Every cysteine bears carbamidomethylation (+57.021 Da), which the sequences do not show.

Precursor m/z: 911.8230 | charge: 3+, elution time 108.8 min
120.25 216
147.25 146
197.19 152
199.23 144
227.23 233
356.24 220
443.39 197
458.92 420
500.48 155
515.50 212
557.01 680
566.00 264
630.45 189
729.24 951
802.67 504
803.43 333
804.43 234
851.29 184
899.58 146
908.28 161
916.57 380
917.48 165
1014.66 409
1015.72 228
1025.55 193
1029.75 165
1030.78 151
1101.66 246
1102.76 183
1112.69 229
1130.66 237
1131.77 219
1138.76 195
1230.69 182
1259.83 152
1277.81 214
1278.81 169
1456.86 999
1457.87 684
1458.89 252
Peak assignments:
147.25,y1 +K
1014.66,y10
1101.66,y11 +S
1230.69,y12 +E
1456.86,y14 +PE
729.24,y14(2+)
802.67,y15(2+) +F
916.57,b8
458.92,b8(2+)
1029.75,b9 +L
515.50,b9(2+)
1130.66,b10 +T
566.00,b10(2+)
1277.81,b11 +F
557.01,b10-18(2+)
899.58,y9-18 or b8-17
120.25,immonium F
917.48,b8+i
1015.72,y10+i
1102.76,y11+i
1278.81,b11+i
1457.87,y14+i
Potential peptides:
#1 M[Oxidation]KEVADLILTFPEESPVIVLSAMGK, probable, 90%
Calculated monoisotopic mass: 2732.4380 Da; Precursor error: +3.3 ppm; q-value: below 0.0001; Protein match: Aspartokinase 1, chloroplastic (AK1, Q9LYU8); Position in protein: 103-127; Organism: Arabidopsis thaliana; Precursor neutral mass: 2732.447 Da; Order taken from the database: M1-I8, P12-E13, P16-G24

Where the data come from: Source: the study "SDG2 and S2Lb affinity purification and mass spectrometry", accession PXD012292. Origin (species): Arabidopsis thaliana. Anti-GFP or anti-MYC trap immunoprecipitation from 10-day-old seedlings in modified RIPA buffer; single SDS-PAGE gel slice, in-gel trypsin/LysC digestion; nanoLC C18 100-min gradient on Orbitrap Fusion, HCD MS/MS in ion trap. Conditions of this sample: material: seedlings; time: 10 days old. Protease for the digest: trypsin. Note that the instrument was Orbitrap Fusion. Low-resolution MS/MS; allow 0.5 m/z on fragment masses.